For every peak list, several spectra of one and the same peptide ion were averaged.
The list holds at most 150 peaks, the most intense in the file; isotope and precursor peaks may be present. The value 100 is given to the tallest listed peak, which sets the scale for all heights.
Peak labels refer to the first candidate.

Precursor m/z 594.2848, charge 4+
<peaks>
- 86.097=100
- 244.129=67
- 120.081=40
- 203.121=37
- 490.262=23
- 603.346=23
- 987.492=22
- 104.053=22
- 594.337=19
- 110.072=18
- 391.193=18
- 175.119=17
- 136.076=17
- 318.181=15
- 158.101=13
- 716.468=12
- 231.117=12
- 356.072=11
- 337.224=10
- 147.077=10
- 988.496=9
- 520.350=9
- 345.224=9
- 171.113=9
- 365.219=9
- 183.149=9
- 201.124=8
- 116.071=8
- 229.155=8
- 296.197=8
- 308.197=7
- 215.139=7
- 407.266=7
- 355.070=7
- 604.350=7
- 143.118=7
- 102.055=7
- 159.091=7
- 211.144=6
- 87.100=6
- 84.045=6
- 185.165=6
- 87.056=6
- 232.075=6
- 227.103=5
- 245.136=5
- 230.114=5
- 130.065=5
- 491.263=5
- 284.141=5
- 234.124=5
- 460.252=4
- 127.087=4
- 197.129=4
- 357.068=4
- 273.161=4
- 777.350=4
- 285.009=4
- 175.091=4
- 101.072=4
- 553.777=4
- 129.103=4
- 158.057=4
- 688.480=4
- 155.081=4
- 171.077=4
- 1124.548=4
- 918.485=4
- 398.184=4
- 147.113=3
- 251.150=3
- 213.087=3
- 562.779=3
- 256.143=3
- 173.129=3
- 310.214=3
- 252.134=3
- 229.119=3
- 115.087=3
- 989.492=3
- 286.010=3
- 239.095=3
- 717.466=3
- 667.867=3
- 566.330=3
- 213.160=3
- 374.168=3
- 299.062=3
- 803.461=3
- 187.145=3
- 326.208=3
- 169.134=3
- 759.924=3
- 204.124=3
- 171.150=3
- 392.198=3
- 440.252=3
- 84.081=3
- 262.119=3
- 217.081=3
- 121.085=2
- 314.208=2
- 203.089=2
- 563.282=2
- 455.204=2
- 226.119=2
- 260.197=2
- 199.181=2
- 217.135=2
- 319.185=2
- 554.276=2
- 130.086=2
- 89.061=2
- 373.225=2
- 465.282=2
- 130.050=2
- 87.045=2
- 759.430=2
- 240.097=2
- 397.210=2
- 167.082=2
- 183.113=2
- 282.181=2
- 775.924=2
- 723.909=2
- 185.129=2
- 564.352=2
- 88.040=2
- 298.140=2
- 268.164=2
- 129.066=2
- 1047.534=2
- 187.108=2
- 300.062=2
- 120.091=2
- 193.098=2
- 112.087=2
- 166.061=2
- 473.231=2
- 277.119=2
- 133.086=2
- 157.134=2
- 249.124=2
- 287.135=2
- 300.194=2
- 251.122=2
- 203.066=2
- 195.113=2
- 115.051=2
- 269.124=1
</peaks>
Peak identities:
175.119,y1+
391.193,y3+
490.262,y4+
603.346,y5+
803.461,y7+
918.485,y8+
1047.534,y9+
171.113,b2+
318.181,b3+
287.135,y2-NH3+
374.168,y3-NH3+
473.231,y4-NH3+
143.118,a2+
282.181,LVS-H2O internal
296.197,SIL-H2O internal
300.194,LVS internal
314.208,SIL internal
398.184,PWN internal
455.204,PWNG internal
84.045,immonium E-H2O
86.097,immonium L/I
87.056,immonium N
88.040,immonium D
102.055,immonium E
104.053,immonium M
112.087,immonium R-NH3
120.081,immonium F
136.076,immonium Y
159.091,immonium W
87.100,immonium L/I isotope
121.085,immonium F isotope
319.185,b3+ isotope
392.198,y3+ isotope
491.263,y4+ isotope
604.350,y5+ isotope
Best match: VAFMPWNGYNFEDSILVSER - 90%
Modifications: none
Molecular formula: C109H156N26O32S
Monoisotopic mass: 2373.1100 Da
Intensity explained: 39%
Stretches of unproven order: V1-A2, M4-F11, S14-I15, S18-E19

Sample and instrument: Species of origin: Escherichia coli. Fragmentation mode: HCD.